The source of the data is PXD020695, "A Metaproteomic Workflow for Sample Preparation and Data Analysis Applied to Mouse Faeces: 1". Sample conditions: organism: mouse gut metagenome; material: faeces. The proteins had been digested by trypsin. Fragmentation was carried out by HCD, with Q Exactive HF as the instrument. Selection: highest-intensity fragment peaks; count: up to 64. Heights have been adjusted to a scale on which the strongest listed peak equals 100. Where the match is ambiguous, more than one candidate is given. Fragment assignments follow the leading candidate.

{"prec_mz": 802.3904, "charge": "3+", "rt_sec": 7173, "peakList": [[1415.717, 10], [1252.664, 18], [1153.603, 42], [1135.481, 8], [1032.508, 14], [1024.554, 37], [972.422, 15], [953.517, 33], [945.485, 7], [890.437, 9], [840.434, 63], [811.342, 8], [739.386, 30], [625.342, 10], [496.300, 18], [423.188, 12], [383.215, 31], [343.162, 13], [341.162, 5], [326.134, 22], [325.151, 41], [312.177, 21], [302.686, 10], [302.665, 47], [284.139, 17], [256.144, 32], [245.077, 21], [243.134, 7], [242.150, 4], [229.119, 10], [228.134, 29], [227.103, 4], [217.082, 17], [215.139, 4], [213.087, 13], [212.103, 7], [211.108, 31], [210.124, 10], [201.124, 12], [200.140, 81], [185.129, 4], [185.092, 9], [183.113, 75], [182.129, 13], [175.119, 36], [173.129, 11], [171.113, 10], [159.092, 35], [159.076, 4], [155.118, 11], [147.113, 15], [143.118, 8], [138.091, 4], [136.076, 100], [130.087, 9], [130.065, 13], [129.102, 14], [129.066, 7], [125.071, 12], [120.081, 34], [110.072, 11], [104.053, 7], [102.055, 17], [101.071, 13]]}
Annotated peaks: 175.12 = y1; 312.18 = y2; 383.22 = y3; 496.30 = y4; 625.34 = y5; 739.39 = y6; 840.43 = y7; 953.52 = y8; 1024.55 = y9; 1153.60 = y10; 1252.66 = y11; 1415.72 = y12; 890.44 = y16^2; 228.13 = b2; 343.16 = b3; 210.12 = b2-18; 211.11 = b2-17; 325.15 = b3-18; 326.13 = b3-17; 423.19 = b4-17; 972.42 = b9-18; 1135.48 = b10-18; 101.07 = a1; 200.14 = a2; 185.09 = internal DP-28; 185.13 = internal AL; 201.12 = internal VE-28; 213.09 = internal DP; 215.14 = internal LT; 229.12 = internal VE; 243.13 = internal EI; 256.14 = internal PW-28; 284.14 = internal PW; 341.16 = internal PWG; 102.06 = imm E; 110.07 = imm H; 136.08 = imm Y; 159.09 = imm W
Ranked matches: {"QVDPWGGSYYVEALTNEIAHR": "99%"}
Modifications: none
Error: +1.9 ppm
Bonds covered: 15 of 20
Order not shown by the fragments: Q1-V2, P4-W5, G6-Y9